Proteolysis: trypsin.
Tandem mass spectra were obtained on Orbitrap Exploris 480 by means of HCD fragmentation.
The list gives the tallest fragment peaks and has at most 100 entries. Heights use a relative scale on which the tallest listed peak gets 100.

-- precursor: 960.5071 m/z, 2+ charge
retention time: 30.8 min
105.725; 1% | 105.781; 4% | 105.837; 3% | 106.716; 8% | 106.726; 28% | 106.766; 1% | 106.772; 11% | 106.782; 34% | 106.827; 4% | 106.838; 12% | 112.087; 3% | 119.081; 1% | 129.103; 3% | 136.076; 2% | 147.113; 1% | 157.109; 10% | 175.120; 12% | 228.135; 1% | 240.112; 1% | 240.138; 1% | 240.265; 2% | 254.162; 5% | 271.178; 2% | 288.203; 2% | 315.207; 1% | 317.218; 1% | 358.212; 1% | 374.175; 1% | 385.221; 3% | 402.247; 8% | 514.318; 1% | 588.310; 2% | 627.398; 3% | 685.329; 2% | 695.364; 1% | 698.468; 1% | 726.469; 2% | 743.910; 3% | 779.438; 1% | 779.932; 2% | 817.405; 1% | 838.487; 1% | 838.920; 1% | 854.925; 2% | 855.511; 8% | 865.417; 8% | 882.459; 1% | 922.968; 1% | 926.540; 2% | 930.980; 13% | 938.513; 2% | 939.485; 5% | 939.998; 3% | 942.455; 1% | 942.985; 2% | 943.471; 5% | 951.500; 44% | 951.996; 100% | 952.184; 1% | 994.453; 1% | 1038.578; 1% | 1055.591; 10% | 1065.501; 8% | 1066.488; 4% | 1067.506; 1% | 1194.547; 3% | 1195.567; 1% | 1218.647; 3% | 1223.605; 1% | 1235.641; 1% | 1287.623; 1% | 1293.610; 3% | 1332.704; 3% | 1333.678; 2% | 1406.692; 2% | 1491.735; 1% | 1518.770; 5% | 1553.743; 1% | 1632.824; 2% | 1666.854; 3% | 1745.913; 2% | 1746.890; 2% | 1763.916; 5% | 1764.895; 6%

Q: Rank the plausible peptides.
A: RPLFLVEAEYNGENLR
Conf.: confident

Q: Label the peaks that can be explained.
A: 112.087 -> immonium R-NH3, 136.076 -> immonium Y, 157.109 -> y1-H2O, 175.120 -> y1, 228.135 -> internal-NL, 254.162 -> b2, 271.178 -> y2-NH3, 288.203 -> y2, 358.212 -> internal-PLF, 385.221 -> y3-NH3, 402.247 -> y3, 514.318 -> b4, 588.310 -> y5, 627.398 -> b5, 685.329 -> y6-NH3, 695.364 -> b12++, 698.468 -> a6, 726.469 -> b6, 838.487 -> b7-NH3, 855.511 -> b7, 865.417 -> y7, 882.459 -> y15++, 926.540 -> b8, 951.500 -> precursor-H2O++, 951.996 -> precursor-NH3++, 994.453 -> y8, 1038.578 -> b9-NH3, 1055.591 -> b9, 1065.501 -> y9, 1194.547 -> y10, 1218.647 -> b10, 1293.610 -> y11, 1332.704 -> b11, 1406.692 -> y12, 1518.770 -> b13, 1553.743 -> y13, 1632.824 -> b14, 1666.854 -> y14, 1745.913 -> b15, 1746.890 -> y15-NH3, 1763.916 -> y15

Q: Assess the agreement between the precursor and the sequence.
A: With a calculated m/z of 960.5023, the error comes to +5.0 ppm.